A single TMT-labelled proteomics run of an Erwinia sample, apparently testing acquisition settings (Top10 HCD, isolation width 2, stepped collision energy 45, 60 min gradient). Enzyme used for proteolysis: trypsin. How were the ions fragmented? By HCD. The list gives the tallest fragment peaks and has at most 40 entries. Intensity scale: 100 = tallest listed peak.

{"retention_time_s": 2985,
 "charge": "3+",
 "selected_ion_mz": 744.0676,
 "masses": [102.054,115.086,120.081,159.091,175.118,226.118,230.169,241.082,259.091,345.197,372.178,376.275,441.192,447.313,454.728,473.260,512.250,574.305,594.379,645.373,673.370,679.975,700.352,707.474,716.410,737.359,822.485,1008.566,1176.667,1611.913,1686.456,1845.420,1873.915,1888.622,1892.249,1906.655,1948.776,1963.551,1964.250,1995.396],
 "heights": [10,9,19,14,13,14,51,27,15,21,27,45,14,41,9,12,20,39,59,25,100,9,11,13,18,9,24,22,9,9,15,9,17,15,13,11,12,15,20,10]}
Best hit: (ac)-SELSQLSPQPLWDIFAK(tmt)
Confidence in the match: strong, 90%
Mods: acetylation on the N-terminus and a TMT 6/10/11-plex tag on K17 | Calculated mass: 2229.1884 Da | Bonds covered: 9 of 16 | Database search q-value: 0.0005 | Measured neutral mass: 2229.181 Da
Peak identities:
- y3, 594.38
- intact tag, 230.17
- y1, 376.28
- y2, 447.31
- b2-H2O, 241.08
- b3, 372.18
- y5, 822.49
- y6, 1008.57
- PLWD internal, 512.25
- imm. F, 120.08
- b2, 259.09
- imm. W, 159.09
- PQ internal, 226.12
- b4-H2O, 441.19
- y4, 707.47
- b6, 700.35
- a1, 102.05
- PQPLWD internal, 737.36